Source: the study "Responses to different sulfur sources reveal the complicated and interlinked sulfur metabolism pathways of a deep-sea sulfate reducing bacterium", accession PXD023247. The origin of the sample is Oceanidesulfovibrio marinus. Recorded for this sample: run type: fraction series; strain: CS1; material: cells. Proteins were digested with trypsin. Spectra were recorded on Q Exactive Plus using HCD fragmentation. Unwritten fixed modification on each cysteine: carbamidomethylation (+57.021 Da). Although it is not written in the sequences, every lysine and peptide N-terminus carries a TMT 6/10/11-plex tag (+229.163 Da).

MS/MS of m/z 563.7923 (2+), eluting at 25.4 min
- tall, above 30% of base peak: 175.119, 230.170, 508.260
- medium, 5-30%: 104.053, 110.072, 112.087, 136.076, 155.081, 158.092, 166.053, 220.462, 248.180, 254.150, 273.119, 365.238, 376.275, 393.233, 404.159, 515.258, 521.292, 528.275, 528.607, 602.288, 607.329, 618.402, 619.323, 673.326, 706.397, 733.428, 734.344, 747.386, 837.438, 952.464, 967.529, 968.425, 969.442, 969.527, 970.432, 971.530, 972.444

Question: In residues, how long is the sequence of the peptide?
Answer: Residues: 7.

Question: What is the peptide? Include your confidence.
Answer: YDVVMDR
P(correct): 99%

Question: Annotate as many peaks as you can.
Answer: 104.05 imm M | 112.09 imm R-NH3 | 136.08 imm Y | 158.09 y1-NH3 | 175.12 y1 | 230.17 tag ion | 273.12 y2-NH3 | 365.24 a1 | 393.23 b1 | 404.16 y3-NH3 | 508.26 b2 | 607.33 b3 | 619.32 y5 | 706.40 b4 | 734.34 y6 | 837.44 b5 | 952.46 b6

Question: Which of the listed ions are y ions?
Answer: y1, y5 and y6.